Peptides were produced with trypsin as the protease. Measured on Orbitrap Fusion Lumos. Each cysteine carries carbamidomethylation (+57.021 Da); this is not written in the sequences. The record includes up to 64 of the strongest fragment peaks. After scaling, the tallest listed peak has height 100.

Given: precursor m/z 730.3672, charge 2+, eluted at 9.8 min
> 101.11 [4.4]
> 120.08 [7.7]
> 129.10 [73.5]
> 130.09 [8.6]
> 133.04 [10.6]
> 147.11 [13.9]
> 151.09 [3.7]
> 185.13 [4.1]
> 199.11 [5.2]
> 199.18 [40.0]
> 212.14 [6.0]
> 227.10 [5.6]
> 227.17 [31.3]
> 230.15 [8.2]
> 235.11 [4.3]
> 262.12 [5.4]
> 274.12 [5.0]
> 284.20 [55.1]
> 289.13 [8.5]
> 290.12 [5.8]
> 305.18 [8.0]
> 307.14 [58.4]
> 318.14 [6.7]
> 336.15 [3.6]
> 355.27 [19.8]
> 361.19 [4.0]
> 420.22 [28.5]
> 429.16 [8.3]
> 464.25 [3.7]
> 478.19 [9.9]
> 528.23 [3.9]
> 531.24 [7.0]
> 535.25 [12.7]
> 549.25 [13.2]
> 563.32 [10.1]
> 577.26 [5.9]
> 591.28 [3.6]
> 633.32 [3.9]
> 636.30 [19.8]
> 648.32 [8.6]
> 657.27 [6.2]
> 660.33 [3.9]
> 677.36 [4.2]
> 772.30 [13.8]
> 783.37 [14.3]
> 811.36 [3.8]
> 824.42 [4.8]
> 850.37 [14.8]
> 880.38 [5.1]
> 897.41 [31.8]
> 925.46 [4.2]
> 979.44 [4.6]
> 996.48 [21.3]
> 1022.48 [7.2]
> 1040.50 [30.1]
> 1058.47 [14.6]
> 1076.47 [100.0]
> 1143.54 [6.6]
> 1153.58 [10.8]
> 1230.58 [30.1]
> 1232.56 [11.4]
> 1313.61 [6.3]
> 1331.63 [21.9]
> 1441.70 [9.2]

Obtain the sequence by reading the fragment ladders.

A neutral mass of 1458.720 Da follows from the precursor at m/z 730.3672 with charge 2+.

y series read C-terminus first; origin at water plus a proton (19.018):
y1 147.11: +128.09 = K
y2 307.14: +160.03 = C(+57.02)
y4 535.25: +228.11 = tentatively D + L/I, or E + V, or M + P, order unknown
y5 636.30: +101.05 = T
y6 783.37: +147.07 = F
y7 897.41: +114.04 = N
y8 996.48: +99.07 = V
y9 1143.54: +147.06 = F
y10 1230.58: +87.04 = S
y11 1331.63: +101.05 = T
Last y -> MH+ (whole peptide): 128.10 = K

The b-ion series, read from the N-terminus, with a start of 1.007 (one proton):
b2 230.15: +229.14 = tentatively K + T, order unknown
b4 464.25: +234.10 = tentatively A + Y, or F + S, or H + P, order unknown
b5 563.32: +99.07 = V
b6 677.36: +114.04 = N
b7 824.42: +147.06 = F
b9 1040.50: +216.08 = tentatively D + T, or E + S, order unknown
b10 1153.58: +113.08 = L/I
b11 1313.61: +160.03 = C(+57.02)
The gap from the last b ion to the whole peptide (MH+, less water) is 128.11, which corresponds to K

Between the cleavages of b 1040.50 and y 535.25, by the precursor mass: 115.02 = D

KTSFVNFTDICK, calculated mass 1458.718 Da, is the peptide that was matched. The ladders do not distinguish L from I.

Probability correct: 0.99
Peaks accounted for:
* 101.11 = a1
* 120.08 = Imm-F
* 129.10 = y1-H2O
* 130.09 = y1-NH3
* 133.04 = Imm-C(cam)
* 147.11 = y1
* 212.14 = b2-H2O
* 230.15 = b2
* 235.11 = internal SF
* 262.12 = internal NF
* 274.12 = internal IC
* 289.13 = y2-H2O
* 290.12 = y2-NH3
* 307.14 = y2
* 318.14 = internal TSF-H2O
* 336.15 = internal TSF
* 361.19 = internal FVN
* 464.25 = b4
* 478.19 = internal NFTD
* 535.25 = y4
* 563.32 = b5
* 636.30 = y5
* 660.33 = b6-NH3
* 677.36 = b6
* 783.37 = y6
* 824.42 = b7
* 880.38 = y7-NH3
* 897.41 = y7
* 996.48 = y8
* 1022.48 = b9-H2O
* 1040.50 = b9
* 1143.54 = y9
* 1153.58 = b10
* 1230.58 = y10
* 1313.61 = b11
* 1331.63 = y11